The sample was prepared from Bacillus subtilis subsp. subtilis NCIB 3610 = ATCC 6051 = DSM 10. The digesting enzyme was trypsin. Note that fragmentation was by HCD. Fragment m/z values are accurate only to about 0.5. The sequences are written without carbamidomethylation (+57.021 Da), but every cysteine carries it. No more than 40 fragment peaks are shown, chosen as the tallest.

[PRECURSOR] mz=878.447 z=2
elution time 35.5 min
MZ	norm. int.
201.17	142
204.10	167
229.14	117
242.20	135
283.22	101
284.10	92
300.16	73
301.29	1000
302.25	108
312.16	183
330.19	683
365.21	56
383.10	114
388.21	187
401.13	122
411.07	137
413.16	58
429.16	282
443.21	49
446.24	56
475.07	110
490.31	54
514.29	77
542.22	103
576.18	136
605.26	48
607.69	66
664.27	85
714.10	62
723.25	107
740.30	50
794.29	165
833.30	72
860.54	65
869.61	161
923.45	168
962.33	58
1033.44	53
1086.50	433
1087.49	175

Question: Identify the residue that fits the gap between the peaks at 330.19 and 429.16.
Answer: It works out to 98.97, which fits valine (V) (residue mass 99.07).

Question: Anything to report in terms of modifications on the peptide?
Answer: None to report.

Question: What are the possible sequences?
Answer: EAEVLKYEAFTSSPGK - 99%

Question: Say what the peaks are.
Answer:
201.17,b2
204.10,y2
283.22,y3-H2O
301.29,y3
312.16,b3-H2O
330.19,b3
388.21,y4
401.13,a4
411.07,b4-H2O
429.16,b4
475.07,y5
514.29,a5
542.22,b5
576.18,y6
607.69,y11++
664.27,y12++
714.10,y13++
723.25,y7
794.29,y8
833.30,b7
869.61,precursor-H2O++
923.45,y9
962.33,b8
1033.44,b9
1086.50,y10
1087.49,y10 13C